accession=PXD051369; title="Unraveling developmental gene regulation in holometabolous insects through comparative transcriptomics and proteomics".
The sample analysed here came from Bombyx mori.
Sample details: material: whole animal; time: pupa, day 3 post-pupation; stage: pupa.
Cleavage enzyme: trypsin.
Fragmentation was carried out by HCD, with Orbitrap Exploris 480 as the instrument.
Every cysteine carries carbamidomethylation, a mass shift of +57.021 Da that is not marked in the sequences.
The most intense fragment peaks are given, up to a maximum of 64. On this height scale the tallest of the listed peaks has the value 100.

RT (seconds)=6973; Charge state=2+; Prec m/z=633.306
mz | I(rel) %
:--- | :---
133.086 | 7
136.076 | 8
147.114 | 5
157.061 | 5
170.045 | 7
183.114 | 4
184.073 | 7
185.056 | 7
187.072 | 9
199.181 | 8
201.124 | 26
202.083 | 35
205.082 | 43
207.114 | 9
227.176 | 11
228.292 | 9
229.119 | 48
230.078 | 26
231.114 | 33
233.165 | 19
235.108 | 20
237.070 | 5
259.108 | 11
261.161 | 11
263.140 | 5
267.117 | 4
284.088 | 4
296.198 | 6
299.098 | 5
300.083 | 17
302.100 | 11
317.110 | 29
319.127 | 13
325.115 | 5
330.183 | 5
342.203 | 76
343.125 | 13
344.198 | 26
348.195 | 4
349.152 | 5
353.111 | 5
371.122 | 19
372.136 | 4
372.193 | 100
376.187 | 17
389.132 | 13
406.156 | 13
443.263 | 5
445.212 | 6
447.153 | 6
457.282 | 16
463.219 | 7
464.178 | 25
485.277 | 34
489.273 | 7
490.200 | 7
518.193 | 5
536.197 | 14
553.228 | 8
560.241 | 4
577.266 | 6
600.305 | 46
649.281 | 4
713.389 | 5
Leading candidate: (pyro)-QFLLDLFSNDA
Match confidence: 0.99
Also possible: none found
Mods: cyclisation to pyroglutamate on the N-terminus; Chemical formula: C59H84N12O19; Share of listed intensity explained: 59%; Bonds covered: 8 of 10; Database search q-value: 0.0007; Precursor neutral mass: 1264.597 Da
Peak identities:
- 372.193: b3
- 342.203: internal LLD
- 600.305: b5
- 205.082: y2
- 485.277: b4
- 231.114: a2
- 317.110: internal SND
- 344.198: a3
- 464.178: internal FSND
- 376.187: internal DLF
- 457.282: a4
- 536.197: y5-NH3
- 389.132: y4-NH3
- 406.156: y4
- 319.127: y3
- 302.100: y3-NH3
- 259.108: b2
- 187.072: y2-H2O
- 553.228: y5
- 463.219: internal DLFS
- 489.273: internal FLLD
- 330.183: internal LFS-H2O
- 349.152: internal FSN
- 713.389: b6
- 299.098: internal SND-H2O
- 348.195: internal LFS
- 649.281: y6-NH3